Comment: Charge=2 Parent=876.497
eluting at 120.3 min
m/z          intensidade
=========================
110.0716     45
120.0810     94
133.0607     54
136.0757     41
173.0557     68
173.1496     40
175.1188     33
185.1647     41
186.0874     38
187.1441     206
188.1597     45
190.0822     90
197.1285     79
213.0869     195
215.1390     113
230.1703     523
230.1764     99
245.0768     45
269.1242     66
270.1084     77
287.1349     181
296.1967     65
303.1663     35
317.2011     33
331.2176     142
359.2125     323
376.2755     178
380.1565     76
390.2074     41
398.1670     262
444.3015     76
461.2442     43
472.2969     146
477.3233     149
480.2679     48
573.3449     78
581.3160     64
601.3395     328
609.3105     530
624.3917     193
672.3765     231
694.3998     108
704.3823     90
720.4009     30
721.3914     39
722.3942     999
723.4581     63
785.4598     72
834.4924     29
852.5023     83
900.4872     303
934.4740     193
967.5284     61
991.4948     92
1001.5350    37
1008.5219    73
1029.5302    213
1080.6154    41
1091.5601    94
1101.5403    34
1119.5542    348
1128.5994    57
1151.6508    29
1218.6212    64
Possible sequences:
- (tmt)-ELEALDEVFTK(tmt) [99%]
Monoisotopic mass: 1750.9759 Da
Bond coverage: 10 of 10
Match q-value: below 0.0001
Protein's organism: Homo sapiens
Explained peaks: y1 = 376.2755; y2 = 477.3233; y3 = 624.3917; y4 = 723.4581; y5 = 852.5023; y6 = 967.5284; y7 = 1080.6154; y8 = 1151.6508; b1 = 359.2125; b2 = 472.2969; b3 = 601.3395; b4 = 672.3765; b5 = 785.4598; b6 = 900.4872; b7 = 1029.5302; b8 = 1128.5994; y5-H2O = 834.4924; a1 = 331.2176; a2 = 444.3015; a3 = 573.3449; a7 = 1001.5350; imm(F) = 120.0810; intact tag = 230.1703

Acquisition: Sampled organism(s): Homo sapiens. Sample conditions: run type: fraction series; material: cells; fraction: 3. The protease here was trypsin. Peptides were fragmented with HCD and the spectra were recorded on Q Exactive HF.